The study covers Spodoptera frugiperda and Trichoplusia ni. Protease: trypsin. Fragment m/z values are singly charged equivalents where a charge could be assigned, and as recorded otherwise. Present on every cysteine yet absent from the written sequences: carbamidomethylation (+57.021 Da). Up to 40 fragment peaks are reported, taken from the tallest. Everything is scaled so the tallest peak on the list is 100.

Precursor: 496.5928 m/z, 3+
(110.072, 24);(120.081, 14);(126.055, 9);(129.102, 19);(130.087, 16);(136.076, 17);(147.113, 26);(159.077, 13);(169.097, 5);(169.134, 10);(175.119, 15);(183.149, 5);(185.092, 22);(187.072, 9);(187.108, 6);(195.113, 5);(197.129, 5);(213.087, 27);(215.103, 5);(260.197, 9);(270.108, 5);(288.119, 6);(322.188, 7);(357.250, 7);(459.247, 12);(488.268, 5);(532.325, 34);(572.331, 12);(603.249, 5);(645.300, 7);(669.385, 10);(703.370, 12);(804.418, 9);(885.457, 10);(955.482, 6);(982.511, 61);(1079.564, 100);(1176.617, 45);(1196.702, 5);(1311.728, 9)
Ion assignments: y1 +R 175.119; y2 +F 322.188; y4 +PL 532.325; y5 +H 669.385; y7 +SE 885.457; y8 +P 982.511; y9 +P 1079.564; y10 +P 1176.617; b2 +VP 197.129; a2 169.134; int PS 185.092; int PP 195.113; int PD 213.087; int PPPSEH 645.300; immonium H 110.072; immonium F 120.081
Best match: VPDPPPSEHPLFR [high, 99%]
Modified residues: none
Formula: C69H102N18O19
Mass error: -0.2 ppm
Share of listed intensity explained: 63%
Backbone bonds with an ion: 9 of 12
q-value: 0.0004
Order taken from the database: V1-P2, S7-E8, P10-L11